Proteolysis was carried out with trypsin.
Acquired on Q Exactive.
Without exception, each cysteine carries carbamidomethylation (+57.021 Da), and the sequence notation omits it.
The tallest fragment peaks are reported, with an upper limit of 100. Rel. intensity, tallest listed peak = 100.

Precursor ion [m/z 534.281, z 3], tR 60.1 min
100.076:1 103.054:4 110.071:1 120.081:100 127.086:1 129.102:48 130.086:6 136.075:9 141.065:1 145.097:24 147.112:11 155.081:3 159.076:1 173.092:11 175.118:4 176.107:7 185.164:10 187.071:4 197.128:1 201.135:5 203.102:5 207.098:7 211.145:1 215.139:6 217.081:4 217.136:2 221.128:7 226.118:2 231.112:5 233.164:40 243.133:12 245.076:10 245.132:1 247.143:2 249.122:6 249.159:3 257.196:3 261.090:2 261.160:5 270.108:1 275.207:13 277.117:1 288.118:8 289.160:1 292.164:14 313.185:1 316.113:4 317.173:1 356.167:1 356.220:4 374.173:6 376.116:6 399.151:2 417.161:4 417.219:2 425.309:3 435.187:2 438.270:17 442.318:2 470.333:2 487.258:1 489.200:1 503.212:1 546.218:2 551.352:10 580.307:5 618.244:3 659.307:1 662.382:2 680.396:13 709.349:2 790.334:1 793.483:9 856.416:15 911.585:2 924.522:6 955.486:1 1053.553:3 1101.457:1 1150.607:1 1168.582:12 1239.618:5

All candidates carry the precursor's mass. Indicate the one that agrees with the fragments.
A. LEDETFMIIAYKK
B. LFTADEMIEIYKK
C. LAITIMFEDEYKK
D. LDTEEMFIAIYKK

Select B (LFTADEMIEIYKK).

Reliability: almost certain, 99%
Peak labels: y1 (147.112); y2 (275.207); y3 (438.270); y4 (551.352); y5 (680.396); y6 (793.483); y7 (924.522); y8 (1053.553); y9 (1168.582); y10 (1239.618); b2 (261.160); y1-H2O (129.102); y1-NH3 (130.086); y2-H2O (257.196); y5-H2O (662.382); b6-H2O (659.307); b7-H2O (790.334); a2 (233.164); internal TA-CO (145.097); internal TA-H2O (155.081); internal AD-CO (159.076); internal TA (173.092); internal AD (187.071); internal IE-CO (215.139); internal DE-CO (217.081); internal MI-CO (217.136); internal FT-CO (221.128); internal FT-H2O (231.112); internal IE (243.133); internal DE (245.076); internal MI (245.132); internal FT (249.122); internal EM (261.090); internal TAD-H2O (270.108); internal TAD (288.118); internal YK (292.164); internal ADE (316.113); internal IEI (356.220); internal EMI (374.173); internal DEM (376.116); internal TADE (417.161); internal FTAD (435.187); internal MIEI (487.258); internal DEMI (489.200); internal EMIE (503.212); immonium F (120.081); immonium Y (136.075)
Probable co-eluting peptide: LVFEYLER/2 at m/z 534.79, with y1 (175.118); y4 (580.307); y5 (709.349); y6 (856.416); y7 (955.486)